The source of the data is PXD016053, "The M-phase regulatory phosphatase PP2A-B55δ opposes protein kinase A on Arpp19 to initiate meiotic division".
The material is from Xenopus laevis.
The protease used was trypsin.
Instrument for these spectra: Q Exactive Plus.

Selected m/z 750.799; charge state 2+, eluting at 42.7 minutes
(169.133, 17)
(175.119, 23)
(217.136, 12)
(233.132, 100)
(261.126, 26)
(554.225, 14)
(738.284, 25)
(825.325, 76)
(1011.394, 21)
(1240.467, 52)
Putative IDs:
  M[+15.9949]LNDWSGMDMER, probability 90%
Mods: oxidation on M1
Formula: C60H93N17O22S3
Calculated mass: 1499.5843 Da
Matched intensity: 88%
Residues whose order the peaks leave open: M1-L2, N3-D4, G7-E11
Peak labels:
(169.133, 17) none
(175.119, 23) y(1)
(217.136, 12) none
(233.132, 100) a(2)
(261.126, 26) b(2)
(554.225, 14) none
(738.284, 25) y(6)
(825.325, 76) y(7)
(1011.394, 21) y(8)
(1240.467, 52) y(10)